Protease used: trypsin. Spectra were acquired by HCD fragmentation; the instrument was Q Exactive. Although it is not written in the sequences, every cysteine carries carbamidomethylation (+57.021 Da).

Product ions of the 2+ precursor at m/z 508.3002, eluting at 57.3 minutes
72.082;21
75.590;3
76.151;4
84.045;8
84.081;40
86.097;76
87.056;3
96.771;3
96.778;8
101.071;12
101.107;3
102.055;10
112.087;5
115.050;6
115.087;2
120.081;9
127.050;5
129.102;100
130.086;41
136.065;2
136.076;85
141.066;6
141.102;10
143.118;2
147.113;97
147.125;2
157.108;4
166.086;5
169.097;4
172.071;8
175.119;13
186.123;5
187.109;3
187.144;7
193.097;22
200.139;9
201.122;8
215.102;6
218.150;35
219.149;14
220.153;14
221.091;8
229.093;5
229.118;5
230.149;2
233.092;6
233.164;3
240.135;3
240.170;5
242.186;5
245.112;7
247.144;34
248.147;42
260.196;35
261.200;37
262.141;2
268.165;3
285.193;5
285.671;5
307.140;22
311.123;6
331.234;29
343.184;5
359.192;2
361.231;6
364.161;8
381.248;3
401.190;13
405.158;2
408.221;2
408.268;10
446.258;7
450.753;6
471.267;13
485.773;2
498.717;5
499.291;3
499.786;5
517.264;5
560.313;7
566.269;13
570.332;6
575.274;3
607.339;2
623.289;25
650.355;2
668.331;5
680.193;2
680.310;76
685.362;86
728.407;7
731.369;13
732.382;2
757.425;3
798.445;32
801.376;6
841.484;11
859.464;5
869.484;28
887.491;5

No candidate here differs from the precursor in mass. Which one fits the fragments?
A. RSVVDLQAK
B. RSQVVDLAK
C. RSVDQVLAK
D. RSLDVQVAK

The answer is B.

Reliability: near certain, 99%
Ions assigned: 147.113 = y1+, 218.150 = y2+, 331.234 = y3+, 446.258 = y4+, 471.267 = b4+, 570.332 = b5+, 285.671 = b5++, 685.362 = b6+, 343.184 = b6++, 798.445 = b7+, 869.484 = b8+, 129.102 = y1-H2O+, 130.086 = y1-NH3+, 200.139 = y2-H2O+, 201.122 = y2-NH3+, 841.484 = y8-H2O+, 668.331 = b6-NH3+, 499.291 = p-H2O++, 499.786 = p-NH3++, 72.082 = immonium V, 84.045 = immonium Q-NH3, 84.081 = immonium K-NH3, 86.097 = immonium L/I, 101.071 = immonium Q, 101.107 = immonium K, 112.087 = immonium R-NH3